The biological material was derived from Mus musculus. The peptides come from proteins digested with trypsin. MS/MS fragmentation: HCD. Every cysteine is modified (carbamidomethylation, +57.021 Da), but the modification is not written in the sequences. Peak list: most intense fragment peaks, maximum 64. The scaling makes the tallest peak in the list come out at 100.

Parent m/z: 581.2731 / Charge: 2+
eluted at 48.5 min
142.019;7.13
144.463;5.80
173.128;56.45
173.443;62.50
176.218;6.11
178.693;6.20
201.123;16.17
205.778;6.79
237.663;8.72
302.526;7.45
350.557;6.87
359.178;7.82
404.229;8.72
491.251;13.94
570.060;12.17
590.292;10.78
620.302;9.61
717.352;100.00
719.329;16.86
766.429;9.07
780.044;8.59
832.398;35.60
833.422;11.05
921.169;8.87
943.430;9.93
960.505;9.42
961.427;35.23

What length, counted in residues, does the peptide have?
Length: 11 residues.

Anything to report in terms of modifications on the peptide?
No, there is none to report.

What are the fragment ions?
{"y7": 717.352, "a2": 173.128, "y9": 961.427, "b2": 201.123, "y5": 491.251, "y9-H2O": 943.430, "y6": 620.302, "y4": 404.229, "y7²⁺": 359.178}

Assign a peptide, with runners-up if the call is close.
1. SLEDPESAGTR (99%)

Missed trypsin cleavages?
Zero.

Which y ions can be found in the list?
y4, y5, y6, y7 and y9.